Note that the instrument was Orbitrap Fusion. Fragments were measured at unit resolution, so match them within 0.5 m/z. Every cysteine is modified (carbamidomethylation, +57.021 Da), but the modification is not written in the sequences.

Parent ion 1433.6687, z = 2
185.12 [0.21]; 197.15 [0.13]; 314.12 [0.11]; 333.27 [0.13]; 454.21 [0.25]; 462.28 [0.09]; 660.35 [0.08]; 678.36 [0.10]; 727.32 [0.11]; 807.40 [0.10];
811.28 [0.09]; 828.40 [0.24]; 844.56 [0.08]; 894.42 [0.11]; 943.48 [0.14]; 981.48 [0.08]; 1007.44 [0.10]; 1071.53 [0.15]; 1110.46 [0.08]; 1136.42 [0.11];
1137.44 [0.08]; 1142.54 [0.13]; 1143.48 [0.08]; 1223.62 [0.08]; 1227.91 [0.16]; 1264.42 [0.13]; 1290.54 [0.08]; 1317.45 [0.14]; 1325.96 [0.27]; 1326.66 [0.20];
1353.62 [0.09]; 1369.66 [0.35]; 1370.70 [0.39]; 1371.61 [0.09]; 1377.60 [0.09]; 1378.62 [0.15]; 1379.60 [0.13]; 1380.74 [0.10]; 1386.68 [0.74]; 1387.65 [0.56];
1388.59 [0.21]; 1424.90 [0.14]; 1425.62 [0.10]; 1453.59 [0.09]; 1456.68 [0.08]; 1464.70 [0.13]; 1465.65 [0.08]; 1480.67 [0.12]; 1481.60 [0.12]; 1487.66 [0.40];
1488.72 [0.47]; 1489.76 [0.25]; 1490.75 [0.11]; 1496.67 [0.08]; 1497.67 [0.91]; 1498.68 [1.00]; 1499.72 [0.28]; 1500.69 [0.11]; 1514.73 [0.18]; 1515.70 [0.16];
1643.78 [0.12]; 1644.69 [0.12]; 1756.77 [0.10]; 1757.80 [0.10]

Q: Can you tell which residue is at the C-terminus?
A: That is arginine (R).

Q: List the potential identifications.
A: SEPVK[+8.0142]EESSELEQPFAQDTSSVGPDR[+10.0083] [99%]

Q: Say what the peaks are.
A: 185.12 [y_1] | 314.12 [b_3] | 454.21 [y_4] | 660.35 [b_6-H2O] | 678.36 [b_6] | 727.32 [y_7] | 807.40 [b_7] | 828.40 [y_8] | 894.42 [b_8] | 943.48 [y_9] | 981.48 [b_9] | 1071.53 [y_10] | 1110.46 [b_10] | 1142.54 [y_11] | 1143.48 [y_11 isotope] | 1223.62 [b_11] | 1369.66 [y_13-NH3] | 1386.68 [y_13] | 1387.65 [y_13 isotope] | 1424.90 [prec-H2O++] | 1480.67 [b_13] | 1481.60 [b_13 isotope] | 1497.67 [y_14-NH3] | 1498.68 [y_14-NH3 isotope] | 1514.73 [y_14] | 1515.70 [y_14 isotope] | 1643.78 [y_15] | 1644.69 [y_15 isotope] | 1756.77 [y_16] | 1757.80 [y_16 isotope]

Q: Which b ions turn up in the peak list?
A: b3, b6, b7, b8, b9, b10, b11 and b13.